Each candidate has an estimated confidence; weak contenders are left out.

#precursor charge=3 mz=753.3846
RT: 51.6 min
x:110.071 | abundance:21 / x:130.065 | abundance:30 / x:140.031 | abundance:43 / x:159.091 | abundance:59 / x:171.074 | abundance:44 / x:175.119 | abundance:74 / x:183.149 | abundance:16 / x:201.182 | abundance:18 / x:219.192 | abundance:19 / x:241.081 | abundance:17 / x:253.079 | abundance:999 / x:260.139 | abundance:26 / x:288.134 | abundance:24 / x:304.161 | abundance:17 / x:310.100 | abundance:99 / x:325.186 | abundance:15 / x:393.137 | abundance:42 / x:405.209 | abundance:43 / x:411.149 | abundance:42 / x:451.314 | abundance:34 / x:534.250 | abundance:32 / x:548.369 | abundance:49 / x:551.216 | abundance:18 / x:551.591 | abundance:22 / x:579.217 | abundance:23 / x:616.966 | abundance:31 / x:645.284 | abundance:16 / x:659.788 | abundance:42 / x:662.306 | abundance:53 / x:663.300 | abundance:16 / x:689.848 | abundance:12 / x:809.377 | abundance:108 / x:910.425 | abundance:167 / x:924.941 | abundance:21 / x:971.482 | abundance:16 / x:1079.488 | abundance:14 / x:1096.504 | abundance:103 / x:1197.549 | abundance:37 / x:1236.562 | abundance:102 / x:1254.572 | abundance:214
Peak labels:
  689.85 b9 2+
  924.94 b13-H2O 2+
  110.07 immonium H
Top candidate: [+304.2054]-ELEEEHGIHC[+57.0215]NLTLLF, probability 0.60; or [+304.2054]-TSDHPPISSITSPDRMGR, probability 0.05
Observed mass: 2257.132 Da

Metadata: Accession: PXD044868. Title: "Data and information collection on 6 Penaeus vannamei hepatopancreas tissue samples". Sample species: Penaeus vannamei. Recorded for this sample: material: hepatopancreas; treatment: white spot syndrome virus infection; time: 12 h post infection. Protease for the digest: trypsin. Instrument = Q Exactive HF.